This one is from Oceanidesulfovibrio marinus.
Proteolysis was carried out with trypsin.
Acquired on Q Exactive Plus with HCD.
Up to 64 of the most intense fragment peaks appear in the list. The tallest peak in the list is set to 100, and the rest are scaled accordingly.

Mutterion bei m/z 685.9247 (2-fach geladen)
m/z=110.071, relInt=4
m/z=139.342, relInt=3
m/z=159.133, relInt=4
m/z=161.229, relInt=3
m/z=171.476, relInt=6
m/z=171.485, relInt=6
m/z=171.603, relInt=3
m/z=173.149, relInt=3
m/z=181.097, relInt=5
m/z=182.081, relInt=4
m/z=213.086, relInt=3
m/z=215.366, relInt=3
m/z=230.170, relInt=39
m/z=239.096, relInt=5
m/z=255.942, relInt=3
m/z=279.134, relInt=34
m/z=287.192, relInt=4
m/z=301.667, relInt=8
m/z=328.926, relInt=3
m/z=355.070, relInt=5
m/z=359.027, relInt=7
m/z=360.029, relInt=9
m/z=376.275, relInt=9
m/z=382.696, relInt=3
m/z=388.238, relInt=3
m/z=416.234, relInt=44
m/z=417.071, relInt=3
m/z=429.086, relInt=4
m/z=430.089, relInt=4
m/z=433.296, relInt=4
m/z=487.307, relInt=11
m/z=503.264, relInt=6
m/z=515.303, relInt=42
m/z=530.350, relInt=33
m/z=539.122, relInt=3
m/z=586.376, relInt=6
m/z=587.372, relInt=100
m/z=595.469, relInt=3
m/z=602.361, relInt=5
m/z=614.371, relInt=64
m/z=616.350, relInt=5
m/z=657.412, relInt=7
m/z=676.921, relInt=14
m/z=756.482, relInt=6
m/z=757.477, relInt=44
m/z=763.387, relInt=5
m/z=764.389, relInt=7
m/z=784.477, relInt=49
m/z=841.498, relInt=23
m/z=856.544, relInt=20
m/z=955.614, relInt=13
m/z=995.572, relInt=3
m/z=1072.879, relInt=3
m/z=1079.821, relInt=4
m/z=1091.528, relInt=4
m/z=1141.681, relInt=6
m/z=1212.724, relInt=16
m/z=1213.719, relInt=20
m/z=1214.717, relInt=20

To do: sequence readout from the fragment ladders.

With m/z 685.9247 and charge 2+, the precursor has a neutral mass of 1369.835 Da.

Starting from water plus a proton (19.018), the y series reads from the C-terminus:
y1 376.275: +357.257 = K(+229.16)
y2 433.296: +57.021 = G
y3 530.350: +97.054 = P
y4 587.372: +57.022 = G
y6 757.477: +170.105 = a gap, perhaps A + V, or G + L/I
y7 856.544: +99.067 = V
y8 955.614: +99.070 = V
Step from the final y ion to the whole peptide (MH+): 415.23 = a gap, perhaps W, or A + D, or E + G, after taking off the terminal +229.16

The b series is read from the N-terminus and starts from a proton (1.007):
b1 287.192: +286.185 = G with the terminal +229.16
b2 416.234: +129.042 = E
b3 515.303: +99.069 = V
b4 614.371: +99.068 = V
b6 784.477: +170.106 = a gap, perhaps A + V, or G + L/I
b7 841.498: +57.021 = G
b9 995.572: +154.074 = a gap, perhaps G + P
Remaining mass between the last b ion and MH+ - H2O: 357.26 = K(+229.16)

The steps fix (tmt)-GEVV[170.106]GPGK(tmt), where a mass stands for residues that they leave open.

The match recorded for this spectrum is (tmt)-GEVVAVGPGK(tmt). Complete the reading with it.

Gap 170.106 -> AV (170.106)
Its calculated mass is 1369.833 Da, and the precursor gives 1369.835.

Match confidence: 99%
What each peak is: 230.170 -> whole tag, 287.192 -> b1, 376.275 -> y1, 388.238 -> a2, 416.234 -> b2, 433.296 -> y2, 487.307 -> a3, 515.303 -> b3, 530.350 -> y3, 586.376 -> a4, 587.372 -> y4, 614.371 -> b4, 676.921 -> prec-H2O++, 756.482 -> a6, 757.477 -> y6, 784.477 -> b6, 841.498 -> b7, 856.544 -> y7, 955.614 -> y8, 995.572 -> b9